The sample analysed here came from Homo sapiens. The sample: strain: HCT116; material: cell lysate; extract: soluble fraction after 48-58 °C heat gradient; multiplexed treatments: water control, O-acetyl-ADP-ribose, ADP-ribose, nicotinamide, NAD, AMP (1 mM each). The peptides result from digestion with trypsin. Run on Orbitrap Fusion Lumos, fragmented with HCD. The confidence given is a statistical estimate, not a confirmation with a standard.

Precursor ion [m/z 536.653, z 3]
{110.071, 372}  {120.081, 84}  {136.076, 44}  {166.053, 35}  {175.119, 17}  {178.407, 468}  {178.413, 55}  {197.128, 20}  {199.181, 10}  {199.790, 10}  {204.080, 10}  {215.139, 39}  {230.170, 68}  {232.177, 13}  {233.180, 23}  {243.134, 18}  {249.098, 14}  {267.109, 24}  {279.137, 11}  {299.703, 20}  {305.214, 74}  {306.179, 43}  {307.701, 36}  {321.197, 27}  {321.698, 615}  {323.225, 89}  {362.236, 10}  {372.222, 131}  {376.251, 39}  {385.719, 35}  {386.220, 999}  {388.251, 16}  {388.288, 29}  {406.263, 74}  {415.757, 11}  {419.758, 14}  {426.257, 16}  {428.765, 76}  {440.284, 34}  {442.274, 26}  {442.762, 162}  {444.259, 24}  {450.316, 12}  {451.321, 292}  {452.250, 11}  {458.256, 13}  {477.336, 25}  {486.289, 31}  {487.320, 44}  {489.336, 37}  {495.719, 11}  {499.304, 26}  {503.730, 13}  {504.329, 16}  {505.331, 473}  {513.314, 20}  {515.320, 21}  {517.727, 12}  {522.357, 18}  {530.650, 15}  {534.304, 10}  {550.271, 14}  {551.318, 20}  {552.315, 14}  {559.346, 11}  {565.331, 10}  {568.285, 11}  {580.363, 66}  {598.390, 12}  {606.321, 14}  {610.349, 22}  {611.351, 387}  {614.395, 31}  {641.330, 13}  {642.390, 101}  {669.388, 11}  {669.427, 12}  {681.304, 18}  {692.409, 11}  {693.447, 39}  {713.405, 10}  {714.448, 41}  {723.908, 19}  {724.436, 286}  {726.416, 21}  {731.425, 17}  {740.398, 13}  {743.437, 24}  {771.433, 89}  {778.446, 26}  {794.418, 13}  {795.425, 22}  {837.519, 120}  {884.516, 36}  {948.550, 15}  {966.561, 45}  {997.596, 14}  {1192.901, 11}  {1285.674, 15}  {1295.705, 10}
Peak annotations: 451.321 -> y1 | 611.351 -> y2 | 306.179 -> y2^2+ | 724.436 -> y3 | 837.519 -> y4 | 966.561 -> y5 | 552.315 -> y6^2+ | 406.263 -> b1 | 505.331 -> b2 | 642.390 -> b3 | 321.698 -> b3^2+ | 771.433 -> b4 | 386.220 -> b4^2+ | 884.516 -> b5 | 442.762 -> b5^2+ | 997.596 -> b6 | 499.304 -> b6^2+ | 948.550 -> y5-H2O | 487.320 -> b2-H2O | 477.336 -> a2 | 614.395 -> a3 | 743.437 -> a4 | 530.650 -> p-H2O^3+ | 215.139 -> internal EI-CO | 243.134 -> internal EI | 249.098 -> internal HE-H2O | 267.109 -> internal HE | 110.071 -> imm H | 305.214 -> tag ion
Possible sequences:
1. [TMTpro]-TVHEILC[Carbamidomethyl]K[TMTpro] - firm
Mods: a TMTpro tag on the N-terminus, carbamidomethylation on C7 and a TMTpro tag on K8; Molecular formula: C59[13C]14H124N14[15N]4O19S; Calculated mass: 1606.9362 Da; Intensity explained: 67%; Bonds covered: 7 of 7; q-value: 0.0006; Peptide ends: one end was not made by the enzyme; Order taken from the database: none